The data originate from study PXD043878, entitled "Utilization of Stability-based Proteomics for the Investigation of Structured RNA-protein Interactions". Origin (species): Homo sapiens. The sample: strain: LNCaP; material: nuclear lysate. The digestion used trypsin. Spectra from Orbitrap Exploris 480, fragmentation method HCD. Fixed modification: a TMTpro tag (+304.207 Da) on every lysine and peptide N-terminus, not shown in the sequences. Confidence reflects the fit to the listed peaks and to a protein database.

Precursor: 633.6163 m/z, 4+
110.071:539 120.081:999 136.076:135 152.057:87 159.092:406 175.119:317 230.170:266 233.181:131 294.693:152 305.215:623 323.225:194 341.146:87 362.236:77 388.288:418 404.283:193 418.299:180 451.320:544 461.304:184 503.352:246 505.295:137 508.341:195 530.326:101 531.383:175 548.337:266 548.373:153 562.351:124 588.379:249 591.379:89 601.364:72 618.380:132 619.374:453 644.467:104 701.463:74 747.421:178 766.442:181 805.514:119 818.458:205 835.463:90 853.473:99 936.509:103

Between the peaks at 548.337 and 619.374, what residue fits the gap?
For a gap of 71.037, the match is alanine (A), with residue mass 71.037.

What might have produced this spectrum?
GVSAFSTWEKELHK, 99%

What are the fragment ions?
* 120.081 = imm F
* 305.215 = whole tag
* 451.320 = y1
* 110.071 = imm H
* 619.374 = b4
* 159.092 = imm W
* 548.337 = b3
* 588.379 = y2
* 461.304 = b2
* 766.442 = b5
* 294.693 = y2^2+
* 562.351 = EK internal
* 936.509 = b7-H2O
* 530.326 = b3-H2O
* 853.473 = b6
* 835.463 = b6-H2O
* 591.379 = a4
* 362.236 = b1
* 701.463 = y3
* 601.364 = b4-H2O

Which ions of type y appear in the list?
y1, y2 and y3.